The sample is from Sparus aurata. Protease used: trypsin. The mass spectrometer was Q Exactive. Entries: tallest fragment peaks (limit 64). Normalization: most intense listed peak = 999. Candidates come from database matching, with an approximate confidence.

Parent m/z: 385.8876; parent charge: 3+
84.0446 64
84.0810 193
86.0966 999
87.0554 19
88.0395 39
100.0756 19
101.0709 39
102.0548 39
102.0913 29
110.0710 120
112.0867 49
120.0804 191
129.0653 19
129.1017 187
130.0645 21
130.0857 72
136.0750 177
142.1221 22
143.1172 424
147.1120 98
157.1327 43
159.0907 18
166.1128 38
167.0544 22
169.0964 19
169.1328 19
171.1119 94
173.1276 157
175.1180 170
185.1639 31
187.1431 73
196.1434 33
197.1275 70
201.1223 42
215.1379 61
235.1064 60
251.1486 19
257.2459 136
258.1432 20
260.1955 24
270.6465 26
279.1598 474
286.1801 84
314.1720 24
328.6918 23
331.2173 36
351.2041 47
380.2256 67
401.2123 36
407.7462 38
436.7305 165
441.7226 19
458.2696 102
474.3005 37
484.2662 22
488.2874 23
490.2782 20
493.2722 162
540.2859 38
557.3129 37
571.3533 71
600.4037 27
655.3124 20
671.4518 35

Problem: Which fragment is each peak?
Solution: 175.1180 is y(1), 331.2173 is y(2), 166.1128 is y(2)^2, 557.3129 is y(4), 279.1598 is y(4)^2, 436.7305 is y(7)^2, 493.2722 is y(8)^2, 171.1119 is b(2), 540.2859 is y(4)-NH3, 270.6465 is y(4)-NH3^2, 655.3124 is y(5)-NH3, 484.2662 is y(8)-H2O^2, 143.1172 is a(2), 173.1276 is int TV-CO, 187.1431 is int LT-CO, 197.1275 is int LT-H2O, 201.1223 is int TV, 215.1379 is int LT, 84.0446 is imm. E-H2O, 86.0966 is imm. L/I, 88.0395 is imm. D, 102.0548 is imm. E, 112.0867 is imm. R-NH3

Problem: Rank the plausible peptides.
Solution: GLLTVDPERR
Match probability: 0.99

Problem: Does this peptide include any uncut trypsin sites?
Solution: The count is 1, after R9.

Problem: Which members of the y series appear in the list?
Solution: y1, y2, y4, y7 and y8.